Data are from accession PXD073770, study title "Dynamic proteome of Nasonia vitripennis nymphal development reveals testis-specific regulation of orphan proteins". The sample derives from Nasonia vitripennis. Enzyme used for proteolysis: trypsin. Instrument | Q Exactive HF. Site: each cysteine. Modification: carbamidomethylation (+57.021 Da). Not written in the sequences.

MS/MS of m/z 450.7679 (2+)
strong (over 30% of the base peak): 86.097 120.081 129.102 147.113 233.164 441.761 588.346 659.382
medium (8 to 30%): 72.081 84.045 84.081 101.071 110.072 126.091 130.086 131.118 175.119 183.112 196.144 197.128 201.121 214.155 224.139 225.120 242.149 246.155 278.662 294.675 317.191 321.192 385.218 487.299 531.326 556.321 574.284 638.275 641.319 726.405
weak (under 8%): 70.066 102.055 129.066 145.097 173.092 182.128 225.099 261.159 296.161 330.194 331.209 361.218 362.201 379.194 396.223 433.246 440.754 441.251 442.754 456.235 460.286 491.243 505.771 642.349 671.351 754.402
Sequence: IQQAVVSR [98%]
Molecular formula: C38H69N13O12; Mass error: +2.6 ppm; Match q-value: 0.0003; Precursor neutral mass: 899.521 Da; Order taken from the database: I1-Q2, V6-S7
Fragment annotation: 72.081 (imm V); 84.045 (imm Q-NH3); 86.097 (imm L/I); 101.071 (imm Q); 175.119 (y1); 214.155 (a2); 224.139 (b2-H2O); 225.120 (b2-NH3); 242.149 (b2); 321.192 (y6-H2O++); 330.194 (y6++); 361.218 (y3); 385.218 (y7-H2O++); 441.251 (b4); 441.761 (precursor-H2O++); 460.286 (y4); 531.326 (y5); 642.349 (y6-NH3); 659.382 (y6); 726.405 (b7)